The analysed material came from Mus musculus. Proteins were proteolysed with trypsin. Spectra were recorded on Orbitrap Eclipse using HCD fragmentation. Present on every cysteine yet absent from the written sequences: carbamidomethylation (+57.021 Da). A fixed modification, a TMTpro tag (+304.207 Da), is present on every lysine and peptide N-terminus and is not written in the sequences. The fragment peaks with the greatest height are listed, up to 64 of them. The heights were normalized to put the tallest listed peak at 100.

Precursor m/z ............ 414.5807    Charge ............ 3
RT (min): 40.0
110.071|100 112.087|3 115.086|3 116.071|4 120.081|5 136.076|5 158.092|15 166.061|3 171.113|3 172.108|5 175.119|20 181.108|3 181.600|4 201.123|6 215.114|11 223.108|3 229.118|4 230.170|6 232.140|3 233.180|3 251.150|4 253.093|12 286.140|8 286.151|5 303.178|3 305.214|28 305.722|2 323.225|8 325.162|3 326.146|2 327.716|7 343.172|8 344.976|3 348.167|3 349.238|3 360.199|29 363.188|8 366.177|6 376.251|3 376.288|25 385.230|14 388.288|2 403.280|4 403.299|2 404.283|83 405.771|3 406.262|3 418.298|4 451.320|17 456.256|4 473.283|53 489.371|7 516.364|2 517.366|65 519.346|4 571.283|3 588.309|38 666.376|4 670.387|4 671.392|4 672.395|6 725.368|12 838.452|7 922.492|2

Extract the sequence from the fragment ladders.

The precursor m/z of 414.5807 at charge 3+ translates to a neutral mass of 1240.720 Da.

Stepping through the y ions from the C-terminus, beginning from water plus a proton (19.018):
y1 175.119: +156.101 = R
y2 232.140: +57.021 = G
y3 303.178: +71.038 = A
y4 360.199: +57.021 = G
y5 473.283: +113.084 = L/I
y6 588.309: +115.026 = D
y7 725.368: +137.059 = H
y8 838.452: +113.084 = L/I
From the final y ion to the full peptide (MH+): 403.28 = V with the terminal +304.21

The b series is read from the N-terminus and starts from a proton (1.007):
b1 404.283: +403.276 = V with the terminal +304.21
b2 517.366: +113.083 = L/I

VLHDLGAGR is the matched peptide, and its calculated mass is 1240.721 Da. The masses do not tell L from I, so that choice is not read from the ladders.

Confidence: 0.99
Identified fragments: imm. H = 110.071, imm. R-NH3 = 112.087, y(1)-NH3 = 158.092, int. LG = 171.113, y(1) = 175.119, int. DL-CO = 201.123, y(2)-NH3 = 215.114, int. DL = 229.118, y(2) = 232.140, int. LH = 251.150, int. HD = 253.093, int. DLG = 286.140, y(3)-NH3 = 286.151, y(3) = 303.178, tag ion = 305.214, b(3)(2+) = 327.716, y(4)-NH3 = 343.172, y(4) = 360.199, y(7)(2+) = 363.188, int. LHD = 366.177, a(1) = 376.288, b(4)(2+) = 385.230, b(1) = 404.283, y(5)-NH3 = 456.256, y(5) = 473.283, a(2) = 489.371, b(2) = 517.366, y(6)-NH3 = 571.283, y(6) = 588.309, y(7) = 725.368, y(8) = 838.452